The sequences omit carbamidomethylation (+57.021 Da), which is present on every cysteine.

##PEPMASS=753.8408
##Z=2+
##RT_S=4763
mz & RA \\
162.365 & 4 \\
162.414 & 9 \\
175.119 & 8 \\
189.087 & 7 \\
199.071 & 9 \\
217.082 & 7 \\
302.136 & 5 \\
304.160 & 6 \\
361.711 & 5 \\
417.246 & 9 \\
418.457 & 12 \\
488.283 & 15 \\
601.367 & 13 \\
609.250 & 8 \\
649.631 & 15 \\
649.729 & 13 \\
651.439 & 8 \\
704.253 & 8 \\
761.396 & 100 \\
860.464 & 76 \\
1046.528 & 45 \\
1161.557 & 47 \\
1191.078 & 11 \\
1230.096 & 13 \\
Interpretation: DTEDGEVCLALER, 99%
PTMs: only the fixed ones
Precursor error: +0.2 ppm
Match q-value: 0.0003
Measured neutral mass: 1505.667 Da
Interpreted peaks: 175.119 y1; 189.087 a2; 199.071 b2-H2O; 217.082 b2; 304.160 y2; 417.246 y3; 488.283 y4; 601.367 y5; 761.396 y6; 860.464 y7; 1046.528 y9; 1161.557 y10

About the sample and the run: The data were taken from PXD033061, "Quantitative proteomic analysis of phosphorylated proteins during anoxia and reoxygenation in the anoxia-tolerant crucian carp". Sample source (organism): Carassius carassius. Recorded for this sample: material: brain; extract: phosphopeptides (TiO2 enrichment). Protease used: trypsin. Instrument of acquisition: Q Exactive.